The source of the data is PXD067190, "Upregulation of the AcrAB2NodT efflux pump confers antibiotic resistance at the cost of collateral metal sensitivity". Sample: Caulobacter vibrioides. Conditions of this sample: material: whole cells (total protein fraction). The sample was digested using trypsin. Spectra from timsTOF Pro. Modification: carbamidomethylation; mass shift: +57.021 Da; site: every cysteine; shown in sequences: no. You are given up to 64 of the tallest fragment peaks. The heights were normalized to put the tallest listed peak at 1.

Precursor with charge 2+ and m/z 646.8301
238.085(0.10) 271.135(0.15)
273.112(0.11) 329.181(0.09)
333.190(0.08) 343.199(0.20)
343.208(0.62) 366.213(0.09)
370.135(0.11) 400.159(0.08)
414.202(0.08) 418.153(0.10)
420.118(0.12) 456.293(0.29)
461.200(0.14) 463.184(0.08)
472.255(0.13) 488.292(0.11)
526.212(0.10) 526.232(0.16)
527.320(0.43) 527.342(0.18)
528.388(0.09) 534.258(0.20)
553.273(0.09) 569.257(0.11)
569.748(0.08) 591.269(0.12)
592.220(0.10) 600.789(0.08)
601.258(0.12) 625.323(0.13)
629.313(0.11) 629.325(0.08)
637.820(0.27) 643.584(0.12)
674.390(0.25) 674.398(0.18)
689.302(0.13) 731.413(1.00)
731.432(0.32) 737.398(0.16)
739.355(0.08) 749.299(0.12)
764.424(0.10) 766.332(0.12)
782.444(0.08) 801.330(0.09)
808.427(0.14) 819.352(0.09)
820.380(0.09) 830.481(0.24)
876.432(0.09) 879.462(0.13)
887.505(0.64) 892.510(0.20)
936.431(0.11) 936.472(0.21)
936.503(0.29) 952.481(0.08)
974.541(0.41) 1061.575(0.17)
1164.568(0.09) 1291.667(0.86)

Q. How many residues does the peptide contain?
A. The peptide is 14 residues long.

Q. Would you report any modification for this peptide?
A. No, there is none to report.

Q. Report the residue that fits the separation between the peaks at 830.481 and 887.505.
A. The gap amounts to 57.024; the matching residue is glycine (G) at residue mass 57.021.

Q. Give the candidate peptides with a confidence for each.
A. SGSSSGVGFAIPAR
Confidence: confident

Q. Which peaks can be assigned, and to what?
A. 731.413 [y7]; 887.505 [y9]; 343.208 [y3]; 527.320 [y5]; 974.541 [y10]; 456.293 [y4]; 637.820 [parent-H2O++]; 830.481 [y8]; 674.398 [y6]; 1061.575 [y11]; 766.332 [b9]; 601.258 [b8-H2O]; 819.352 [b10-H2O]; 366.213 [y7++]; 463.184 [b6]

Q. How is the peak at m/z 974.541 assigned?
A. Ion y10 is the peak at m/z 974.541: the last 10 residues (SGVGFAIPAR), charge 1+.